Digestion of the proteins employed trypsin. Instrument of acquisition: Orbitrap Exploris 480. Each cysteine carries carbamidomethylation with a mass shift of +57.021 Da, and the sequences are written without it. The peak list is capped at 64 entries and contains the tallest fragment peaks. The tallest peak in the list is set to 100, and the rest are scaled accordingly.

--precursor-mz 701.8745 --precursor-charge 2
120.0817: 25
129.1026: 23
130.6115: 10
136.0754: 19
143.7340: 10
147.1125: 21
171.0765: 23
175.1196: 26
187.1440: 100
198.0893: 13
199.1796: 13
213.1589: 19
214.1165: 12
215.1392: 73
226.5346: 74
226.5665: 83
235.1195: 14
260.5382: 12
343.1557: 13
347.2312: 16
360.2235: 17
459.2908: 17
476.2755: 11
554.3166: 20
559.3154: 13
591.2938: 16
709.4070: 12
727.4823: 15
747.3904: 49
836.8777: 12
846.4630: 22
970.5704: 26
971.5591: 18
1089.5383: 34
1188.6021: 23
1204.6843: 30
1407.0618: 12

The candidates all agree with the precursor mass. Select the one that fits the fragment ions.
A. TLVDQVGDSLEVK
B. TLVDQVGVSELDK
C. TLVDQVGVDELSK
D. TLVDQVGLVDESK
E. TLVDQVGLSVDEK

C
The counts of b and y ions that match are 6 for A, 7 for B, 9 for C, 6 for D and 6 for E.

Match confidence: 0.99
Labelled peaks:
147.1125	y1 +K
347.2312	y3 +LS
476.2755	y4 +E
591.2938	y5 +D
747.3904	y7 +GV
846.4630	y8 +V
1089.5383	y10 +DQ
1188.6021	y11 +V
215.1392	b2 +TL
129.1026	y1-H2O
187.1440	a2